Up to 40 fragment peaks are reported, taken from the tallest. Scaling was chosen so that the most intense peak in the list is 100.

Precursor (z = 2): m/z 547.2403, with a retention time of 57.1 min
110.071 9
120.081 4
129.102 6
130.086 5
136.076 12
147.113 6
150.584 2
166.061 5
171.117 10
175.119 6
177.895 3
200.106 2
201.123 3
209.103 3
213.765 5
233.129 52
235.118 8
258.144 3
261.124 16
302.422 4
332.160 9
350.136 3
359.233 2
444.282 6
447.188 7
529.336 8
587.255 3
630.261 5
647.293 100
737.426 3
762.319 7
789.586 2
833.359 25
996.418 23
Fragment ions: 175.12 y1, 647.29 y5, 762.32 y6, 833.36 y7, 996.42 y8, 261.12 b2, 332.16 b3, 447.19 b4, 630.26 y5-NH3, 233.13 a2, 350.14 internal-YAD, 136.08 imm. Y
Match: PYADPNTC(cam)R (secure, 99%)
Precursor error: +0.2 ppm
Explained intensity: 72%
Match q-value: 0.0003
Protein: Complement factor B (CFB, P00751)
Protein's organism: Homo sapiens
Precursor neutral mass: 1092.466 Da
Peptide ends: one end was not made by the enzyme

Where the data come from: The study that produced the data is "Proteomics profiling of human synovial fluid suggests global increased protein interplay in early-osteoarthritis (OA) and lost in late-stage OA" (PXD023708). The analysed material came from Homo sapiens. Sample conditions: material: synovial fluid; clinical group: knee osteoarthritis. The protease used was trypsin. Instrument and fragmentation method: Q Exactive HF-X, HCD.